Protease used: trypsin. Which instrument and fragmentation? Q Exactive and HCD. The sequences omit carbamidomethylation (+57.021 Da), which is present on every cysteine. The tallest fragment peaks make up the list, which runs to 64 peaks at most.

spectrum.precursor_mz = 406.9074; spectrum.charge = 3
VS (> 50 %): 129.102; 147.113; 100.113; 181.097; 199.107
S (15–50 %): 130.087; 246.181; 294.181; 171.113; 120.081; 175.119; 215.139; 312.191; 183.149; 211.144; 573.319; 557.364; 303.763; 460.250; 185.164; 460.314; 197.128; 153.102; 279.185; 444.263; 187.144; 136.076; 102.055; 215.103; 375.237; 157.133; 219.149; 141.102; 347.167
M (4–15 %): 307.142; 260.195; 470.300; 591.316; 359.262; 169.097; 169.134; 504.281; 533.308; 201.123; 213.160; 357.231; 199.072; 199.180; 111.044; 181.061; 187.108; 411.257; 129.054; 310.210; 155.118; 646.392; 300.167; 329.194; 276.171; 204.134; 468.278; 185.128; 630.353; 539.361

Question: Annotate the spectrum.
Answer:
ion	m/z
y1 +K	147.113
y2 +V	246.181
y3 +I	359.262
y4 +T	460.314
y5 +P	557.364
y5²⁺	279.185
b2 +KF	276.171
b3 +V	375.237
b4 +E	504.281
b5 +S	591.316
y1-H2O	129.102
y1-NH3	130.087
y5-H2O	539.361
b3-H2O	357.231
internal PTI-H2O	294.181
internal PTI	312.191
internal PTIV	411.257
Imm-E	102.055
Imm-F	120.081

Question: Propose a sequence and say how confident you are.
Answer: KFVESAPTIVK
Confidence in the match: 0.99
Alternative assignments: n/a